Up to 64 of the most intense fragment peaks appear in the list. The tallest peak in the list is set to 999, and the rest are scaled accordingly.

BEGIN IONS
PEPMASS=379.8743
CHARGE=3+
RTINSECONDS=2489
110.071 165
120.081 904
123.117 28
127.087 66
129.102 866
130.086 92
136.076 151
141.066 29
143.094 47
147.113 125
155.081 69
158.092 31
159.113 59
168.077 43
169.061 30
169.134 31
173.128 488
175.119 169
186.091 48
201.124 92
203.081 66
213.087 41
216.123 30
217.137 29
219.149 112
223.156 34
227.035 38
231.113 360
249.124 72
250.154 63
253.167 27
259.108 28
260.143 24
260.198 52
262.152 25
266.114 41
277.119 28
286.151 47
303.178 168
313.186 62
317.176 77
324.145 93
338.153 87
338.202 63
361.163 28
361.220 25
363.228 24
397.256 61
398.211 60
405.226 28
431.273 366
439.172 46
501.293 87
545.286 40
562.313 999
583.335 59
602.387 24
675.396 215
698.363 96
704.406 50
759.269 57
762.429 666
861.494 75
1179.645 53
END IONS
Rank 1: EFVSIMKQR
Conf.: 99%
Other candidates: nothing close
Modified residues: none
Precursor mass error: -0.1 ppm
Bond coverage: 7 of 8
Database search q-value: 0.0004
Protein's organism: Homo sapiens
Observed mass: 1136.601 Da
Order not fixed by the main ion series: E1-F2
Annotated peaks:
immonium F	120.081
y1-NH3	158.092
int(SI-CO)	173.128
y1	175.119
int(SI)	201.124
a2	249.124
b2-H2O	259.108
int(MK)	260.143
b2	277.119
y2-NH3	286.151
y2	303.178
y5(2+)	338.202
y3	431.273
y4-NH3	545.286
y4	562.313
y5	675.396
y6	762.429
y7	861.494

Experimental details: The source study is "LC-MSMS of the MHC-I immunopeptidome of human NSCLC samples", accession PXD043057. Material from Homo sapiens was analysed. Sample details: material: lung tumor tissue; clinical group: non-small cell lung carcinoma; extract: MHC class I immunoprecipitation (W6/32), eluted peptides. The peptides were analyzed without enzymatic digestion. What were the spectra measured on? orbitrap.